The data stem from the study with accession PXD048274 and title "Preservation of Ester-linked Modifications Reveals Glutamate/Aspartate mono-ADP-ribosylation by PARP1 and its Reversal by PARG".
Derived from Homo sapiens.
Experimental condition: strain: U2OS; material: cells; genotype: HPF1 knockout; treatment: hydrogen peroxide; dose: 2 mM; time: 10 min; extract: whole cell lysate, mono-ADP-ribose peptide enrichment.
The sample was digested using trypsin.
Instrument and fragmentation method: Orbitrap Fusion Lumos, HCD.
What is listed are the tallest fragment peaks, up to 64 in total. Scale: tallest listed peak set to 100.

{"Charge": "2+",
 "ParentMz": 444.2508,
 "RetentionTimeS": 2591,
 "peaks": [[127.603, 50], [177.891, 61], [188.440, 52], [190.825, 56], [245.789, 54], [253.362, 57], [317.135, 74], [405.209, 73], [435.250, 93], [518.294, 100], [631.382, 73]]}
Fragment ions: 405.209 is y3; 435.250 is p-H2O^2+; 518.294 is y4; 631.382 is y5
Sequence: QQILETR
Match confidence: 0.98
PTMs: none
Formula: C37H66N12O13
Calculated mass: 886.4872 Da
Precursor error: -0.2 ppm
Intensity explained: 46%
Bonds covered: 3 of 6
Neutral mass: 886.487 Da